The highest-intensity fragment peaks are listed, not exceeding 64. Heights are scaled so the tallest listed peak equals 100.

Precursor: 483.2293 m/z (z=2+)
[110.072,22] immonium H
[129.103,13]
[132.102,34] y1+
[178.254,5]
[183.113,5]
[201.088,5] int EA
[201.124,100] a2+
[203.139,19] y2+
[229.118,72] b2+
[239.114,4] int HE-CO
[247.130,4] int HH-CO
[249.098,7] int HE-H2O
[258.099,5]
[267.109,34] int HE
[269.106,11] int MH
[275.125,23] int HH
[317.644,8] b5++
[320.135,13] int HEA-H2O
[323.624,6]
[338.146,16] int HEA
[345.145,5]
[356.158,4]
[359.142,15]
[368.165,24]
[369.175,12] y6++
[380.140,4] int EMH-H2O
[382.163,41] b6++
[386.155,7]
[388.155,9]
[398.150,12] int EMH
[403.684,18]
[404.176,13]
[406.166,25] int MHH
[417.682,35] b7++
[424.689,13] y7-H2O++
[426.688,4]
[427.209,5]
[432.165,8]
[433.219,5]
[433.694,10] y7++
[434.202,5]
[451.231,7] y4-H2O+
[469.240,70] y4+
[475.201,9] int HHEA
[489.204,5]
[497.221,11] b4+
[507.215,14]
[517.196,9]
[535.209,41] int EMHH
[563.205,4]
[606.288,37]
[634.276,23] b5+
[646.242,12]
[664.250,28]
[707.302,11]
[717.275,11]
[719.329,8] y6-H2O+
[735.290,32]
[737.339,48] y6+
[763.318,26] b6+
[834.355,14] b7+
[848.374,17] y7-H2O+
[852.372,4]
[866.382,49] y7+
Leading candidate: VEMHHEAL (confidence 99%)
Mods: none; Mass error: +0.4 ppm; Bond coverage: 6 of 7; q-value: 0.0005; Observed mass: 964.444 Da; Stretches of unproven order: M3-H4

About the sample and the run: Sample: Homo sapiens. No protease step here; the peptides were measured undigested. Peptide fragmentation: HCD.